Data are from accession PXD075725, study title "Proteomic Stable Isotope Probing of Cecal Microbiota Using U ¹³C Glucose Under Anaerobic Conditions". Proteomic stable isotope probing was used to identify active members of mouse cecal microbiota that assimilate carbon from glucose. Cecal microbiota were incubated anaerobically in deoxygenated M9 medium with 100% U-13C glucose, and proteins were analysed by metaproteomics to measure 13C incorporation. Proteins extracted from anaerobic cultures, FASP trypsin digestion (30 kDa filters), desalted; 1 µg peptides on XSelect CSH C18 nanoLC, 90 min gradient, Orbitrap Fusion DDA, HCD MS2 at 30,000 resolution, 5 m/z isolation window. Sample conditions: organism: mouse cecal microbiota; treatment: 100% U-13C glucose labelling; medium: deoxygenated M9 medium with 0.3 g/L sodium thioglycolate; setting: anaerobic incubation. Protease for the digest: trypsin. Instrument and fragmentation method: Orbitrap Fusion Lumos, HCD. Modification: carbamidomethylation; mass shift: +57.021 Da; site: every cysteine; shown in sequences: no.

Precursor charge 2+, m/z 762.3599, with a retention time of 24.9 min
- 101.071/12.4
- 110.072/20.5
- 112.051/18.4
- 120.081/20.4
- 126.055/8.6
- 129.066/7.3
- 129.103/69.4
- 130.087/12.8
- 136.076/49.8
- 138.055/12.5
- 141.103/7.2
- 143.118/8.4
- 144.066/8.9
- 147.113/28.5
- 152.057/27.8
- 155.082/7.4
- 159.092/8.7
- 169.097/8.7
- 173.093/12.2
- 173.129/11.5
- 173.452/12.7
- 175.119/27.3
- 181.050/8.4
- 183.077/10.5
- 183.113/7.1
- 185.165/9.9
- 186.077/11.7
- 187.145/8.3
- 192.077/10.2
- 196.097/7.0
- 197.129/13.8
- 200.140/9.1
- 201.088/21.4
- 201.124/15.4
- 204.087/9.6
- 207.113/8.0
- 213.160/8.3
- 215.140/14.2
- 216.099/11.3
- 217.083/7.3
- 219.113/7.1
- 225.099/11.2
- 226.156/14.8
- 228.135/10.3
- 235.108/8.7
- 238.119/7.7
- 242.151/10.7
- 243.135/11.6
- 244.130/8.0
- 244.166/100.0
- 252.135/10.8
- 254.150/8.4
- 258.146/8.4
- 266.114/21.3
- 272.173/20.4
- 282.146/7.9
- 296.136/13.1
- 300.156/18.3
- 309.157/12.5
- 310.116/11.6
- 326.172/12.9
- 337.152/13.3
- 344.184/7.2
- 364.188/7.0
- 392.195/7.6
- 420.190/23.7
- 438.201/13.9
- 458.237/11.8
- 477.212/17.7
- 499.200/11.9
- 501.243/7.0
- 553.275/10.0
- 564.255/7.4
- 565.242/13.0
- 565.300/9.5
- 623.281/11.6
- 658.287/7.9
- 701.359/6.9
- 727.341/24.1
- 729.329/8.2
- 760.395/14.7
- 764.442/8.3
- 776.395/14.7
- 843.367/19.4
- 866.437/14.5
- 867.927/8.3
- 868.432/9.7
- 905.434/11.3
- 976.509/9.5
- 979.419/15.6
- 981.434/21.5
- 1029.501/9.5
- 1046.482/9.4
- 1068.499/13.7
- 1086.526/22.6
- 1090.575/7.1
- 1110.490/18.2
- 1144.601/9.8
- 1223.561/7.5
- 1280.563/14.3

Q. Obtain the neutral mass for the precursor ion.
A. It is 1522.705 Da, since (m/z − 1.00728) × 2 gives that value.

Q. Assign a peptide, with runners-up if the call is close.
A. [-17.0265]-QGPATGYAEIHGDPK (0.99)

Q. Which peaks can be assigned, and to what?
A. 244.17 y2+, 129.10 y1-H2O+, 136.08 Imm-Y, 147.11 y1+, 420.19 b5-H2O+, 1086.53 y10+, 266.11 b3+, 110.07 Imm-H, 477.21 b6-H2O+, 226.16 y2-H2O+, 866.44 y8+, 1280.56 b13+, 438.20 b5+, 337.15 b4+, 130.09 y1-NH3+, 309.16 a4+, 101.07 Imm-Q, 310.12 int(HGD), 553.28 y5+, 1029.50 y9+, 729.33 b8+, 658.29 b7+, 238.12 a3+
Likely interfering peptide: ITEIYEGTSEVQR/2 at m/z 762.88, with 175.12 y1+, 215.14 b2+, 344.18 b3+, 776.40 y7+, 905.43 y8+, 1068.50 y9+